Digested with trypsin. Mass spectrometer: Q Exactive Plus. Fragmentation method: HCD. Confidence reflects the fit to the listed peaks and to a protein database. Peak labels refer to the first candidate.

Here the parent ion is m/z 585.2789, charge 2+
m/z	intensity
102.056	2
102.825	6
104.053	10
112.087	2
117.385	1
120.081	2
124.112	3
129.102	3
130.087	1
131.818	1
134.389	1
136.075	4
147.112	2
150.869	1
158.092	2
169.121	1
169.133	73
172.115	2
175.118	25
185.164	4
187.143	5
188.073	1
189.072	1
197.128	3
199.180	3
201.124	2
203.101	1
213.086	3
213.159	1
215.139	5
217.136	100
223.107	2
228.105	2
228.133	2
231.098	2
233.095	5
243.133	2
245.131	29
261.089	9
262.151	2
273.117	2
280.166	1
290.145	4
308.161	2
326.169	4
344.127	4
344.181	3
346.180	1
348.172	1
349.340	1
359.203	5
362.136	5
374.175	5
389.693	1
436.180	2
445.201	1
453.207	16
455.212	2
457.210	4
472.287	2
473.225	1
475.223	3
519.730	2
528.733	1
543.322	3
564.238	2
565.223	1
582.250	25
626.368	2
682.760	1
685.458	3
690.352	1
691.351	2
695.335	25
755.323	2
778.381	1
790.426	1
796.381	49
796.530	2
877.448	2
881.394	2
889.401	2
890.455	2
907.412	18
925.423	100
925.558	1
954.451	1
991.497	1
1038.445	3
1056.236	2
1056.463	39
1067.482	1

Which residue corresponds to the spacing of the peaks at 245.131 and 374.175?
The gap comes to 129.044. The residue that fits is glutamate (E), residue mass 129.043.

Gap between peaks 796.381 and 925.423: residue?
A residue mass of 129.043, that of glutamate (E), matches the observed gap of 129.042.

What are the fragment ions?
175.118 y1, 290.145 y2, 453.207 y3, 582.250 y4, 695.335 y5, 348.172 y5^2, 796.381 y6, 925.423 y7, 1056.463 y8, 528.733 y8^2, 245.131 b2, 374.175 b3, 475.223 b4, 158.092 y1-17, 273.117 y2-17, 436.180 y3-17, 564.238 y4-18, 565.223 y4-17, 389.693 y6-18^2, 907.412 y7-18, 1038.445 y8-18, 519.730 y8-18^2, 457.210 b4-18, 217.136 a2, 346.180 a3, 187.143 TL-28 internal, 197.128 TL-18 internal, 203.101 ET-28 internal, 213.086 ET-18 internal, 215.139 TL internal, 231.098 ET internal, 233.095 ME-28 internal, 243.133 LE internal, 261.089 ME internal, 326.169 ETL-18 internal, 344.127 MET-18 internal, 344.181 ETL internal, 362.136 MET internal, 473.225 ETLE internal, 102.056 imm(E), 104.053 imm(M), 112.087 imm(R-17), 136.075 imm(Y)

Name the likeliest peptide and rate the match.
IMETLEYDR, probability 0.99

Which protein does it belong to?
Metallo-beta-lactamase domain-containing protein (AXG93_1544s1100, A0A176VQA1), residues 239 to 247.

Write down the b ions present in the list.
b2, b3 and b4.

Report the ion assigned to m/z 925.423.
m/z 925.423: y7, the last 7 residues (ETLEYDR), charge 1+.

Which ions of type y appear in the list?
y1, y2, y3, y4, y5, y6, y7 and y8.